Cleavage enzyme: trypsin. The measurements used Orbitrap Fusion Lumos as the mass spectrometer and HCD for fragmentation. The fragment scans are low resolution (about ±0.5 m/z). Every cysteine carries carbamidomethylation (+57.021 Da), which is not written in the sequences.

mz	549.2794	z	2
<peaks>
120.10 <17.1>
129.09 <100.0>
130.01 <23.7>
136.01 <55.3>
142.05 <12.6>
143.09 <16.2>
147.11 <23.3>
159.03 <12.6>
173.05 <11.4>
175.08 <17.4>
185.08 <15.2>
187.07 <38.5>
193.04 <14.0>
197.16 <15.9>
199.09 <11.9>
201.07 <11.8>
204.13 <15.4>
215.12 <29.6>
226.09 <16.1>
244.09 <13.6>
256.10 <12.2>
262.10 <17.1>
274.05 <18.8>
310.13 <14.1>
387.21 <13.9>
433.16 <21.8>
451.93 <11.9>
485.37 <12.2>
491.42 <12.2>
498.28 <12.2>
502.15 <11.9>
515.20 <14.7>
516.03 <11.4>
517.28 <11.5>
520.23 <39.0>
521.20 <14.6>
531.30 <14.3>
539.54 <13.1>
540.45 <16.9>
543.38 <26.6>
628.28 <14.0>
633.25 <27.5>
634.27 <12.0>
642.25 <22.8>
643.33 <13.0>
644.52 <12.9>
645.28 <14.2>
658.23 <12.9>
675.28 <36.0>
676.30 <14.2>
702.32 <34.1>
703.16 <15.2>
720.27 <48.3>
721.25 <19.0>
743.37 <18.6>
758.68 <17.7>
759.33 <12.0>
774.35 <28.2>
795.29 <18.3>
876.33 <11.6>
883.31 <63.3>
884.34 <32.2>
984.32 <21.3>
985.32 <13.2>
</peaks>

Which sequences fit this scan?
LTYSLSGGDGK (secure, 99%)

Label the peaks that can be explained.
129.09 -> y1-H2O; 136.01 -> immonium Y; 147.11 -> y1; 187.07 -> a2; 197.16 -> b2-H2O; 204.13 -> y2; 215.12 -> b2; 433.16 -> y5; 502.15 -> y6-H2O; 520.23 -> y6; 521.20 -> y6 isotope; 540.45 -> precursor-H2O 2+; 633.25 -> y7; 634.27 -> y7 isotope; 720.27 -> y8; 721.25 -> y8 isotope; 876.33 -> b9-H2O; 883.31 -> y9; 884.34 -> y9 isotope; 984.32 -> y10; 985.32 -> y10 isotope

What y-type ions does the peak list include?
y1, y2, y5, y6, y7, y8, y9 and y10.

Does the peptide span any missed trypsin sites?
No missed cleavages.

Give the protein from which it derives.
Uncharacterized protein (A0A913X7I8), residues 400 to 410.

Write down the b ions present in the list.
b2.